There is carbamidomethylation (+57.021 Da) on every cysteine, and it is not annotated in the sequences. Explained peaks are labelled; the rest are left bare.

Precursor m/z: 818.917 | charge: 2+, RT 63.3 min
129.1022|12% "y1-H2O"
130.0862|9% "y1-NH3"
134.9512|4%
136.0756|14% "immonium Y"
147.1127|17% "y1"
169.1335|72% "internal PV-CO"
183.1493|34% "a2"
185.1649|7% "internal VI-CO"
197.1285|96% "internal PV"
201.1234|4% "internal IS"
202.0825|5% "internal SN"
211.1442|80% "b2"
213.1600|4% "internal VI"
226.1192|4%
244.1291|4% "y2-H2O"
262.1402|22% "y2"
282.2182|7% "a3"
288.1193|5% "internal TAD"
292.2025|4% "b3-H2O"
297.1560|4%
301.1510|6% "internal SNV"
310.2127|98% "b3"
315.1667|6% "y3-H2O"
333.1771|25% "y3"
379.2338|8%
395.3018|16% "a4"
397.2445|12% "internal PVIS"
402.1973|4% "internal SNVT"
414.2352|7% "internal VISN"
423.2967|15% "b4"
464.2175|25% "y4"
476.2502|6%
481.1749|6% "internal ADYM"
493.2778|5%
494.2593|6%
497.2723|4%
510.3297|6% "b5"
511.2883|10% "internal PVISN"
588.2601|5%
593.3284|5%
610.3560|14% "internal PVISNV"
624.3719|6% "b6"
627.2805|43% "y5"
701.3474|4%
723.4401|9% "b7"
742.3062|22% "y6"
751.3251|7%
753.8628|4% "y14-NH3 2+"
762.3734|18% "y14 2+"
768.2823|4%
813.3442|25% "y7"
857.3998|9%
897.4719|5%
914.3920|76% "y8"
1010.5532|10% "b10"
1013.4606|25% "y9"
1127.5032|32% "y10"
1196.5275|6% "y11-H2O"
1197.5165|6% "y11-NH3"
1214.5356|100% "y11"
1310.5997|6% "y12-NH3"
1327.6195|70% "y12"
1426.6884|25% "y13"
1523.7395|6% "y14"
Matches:
1. IPVISNVTADYMADK - 99%
Chemical formula: C72H117N17O24S
Calculated monoisotopic mass: 1635.8178 Da
Bond coverage: 14 of 14
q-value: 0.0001
Protein: Malonyl CoA-acyl carrier protein transacylase (fabD, A0A857DMF9)
Position in protein: 226-240
Observed mass: 1635.819 Da
Order taken from the database: none

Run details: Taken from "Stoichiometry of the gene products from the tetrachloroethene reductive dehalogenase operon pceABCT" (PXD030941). Sample species: Dehalobacter restrictus. Enzyme: trypsin. Tandem mass spectra were obtained on Orbitrap Exploris 480 by means of HCD fragmentation.